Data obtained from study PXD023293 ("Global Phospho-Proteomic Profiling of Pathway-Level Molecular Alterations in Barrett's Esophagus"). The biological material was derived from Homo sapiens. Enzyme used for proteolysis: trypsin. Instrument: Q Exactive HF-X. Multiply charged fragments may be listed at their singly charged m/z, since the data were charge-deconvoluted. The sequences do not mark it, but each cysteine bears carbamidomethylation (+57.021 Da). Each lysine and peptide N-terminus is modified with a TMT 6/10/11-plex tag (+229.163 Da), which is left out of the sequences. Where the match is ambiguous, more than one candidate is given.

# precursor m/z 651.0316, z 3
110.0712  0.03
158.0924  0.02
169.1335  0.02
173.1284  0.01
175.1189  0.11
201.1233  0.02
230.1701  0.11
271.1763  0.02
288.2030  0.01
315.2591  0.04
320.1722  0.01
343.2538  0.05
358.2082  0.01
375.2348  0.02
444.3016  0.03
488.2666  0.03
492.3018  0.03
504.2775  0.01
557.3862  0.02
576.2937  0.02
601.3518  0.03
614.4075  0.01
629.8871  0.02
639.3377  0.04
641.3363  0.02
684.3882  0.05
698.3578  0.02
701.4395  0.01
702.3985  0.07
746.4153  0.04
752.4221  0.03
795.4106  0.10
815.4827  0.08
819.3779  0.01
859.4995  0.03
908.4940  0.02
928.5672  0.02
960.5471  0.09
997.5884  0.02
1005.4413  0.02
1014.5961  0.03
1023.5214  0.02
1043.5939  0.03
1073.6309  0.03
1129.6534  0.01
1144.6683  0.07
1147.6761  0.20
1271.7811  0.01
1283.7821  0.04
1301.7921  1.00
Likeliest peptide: GNSLTLIDLPGHESLR - near certain
Elemental formula: C82[13C]4H144N23[15N]O27
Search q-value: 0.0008
Protein match: Signal recognition particle receptor subunit beta (SRPRB, Q9Y5M8)
Position in protein: 110-125
Species: Homo sapiens
Ion assignments: [(110.0712, "Imm-H"), (158.0924, "y1-17"), (175.1189, "y1"), (230.1701, "intact tag"), (271.1763, "y2-17"), (288.2030, "y2"), (358.2082, "y3-17"), (375.2348, "y3"), (488.2666, "b3"), (504.2775, "y4"), (601.3518, "b4"), (641.3363, "y5"), (684.3882, "b5-18"), (698.3578, "y6"), (702.3985, "b5"), (795.4106, "y7"), (815.4827, "b6"), (908.4940, "y8"), (928.5672, "b7"), (1023.5214, "y9"), (1043.5939, "b8")]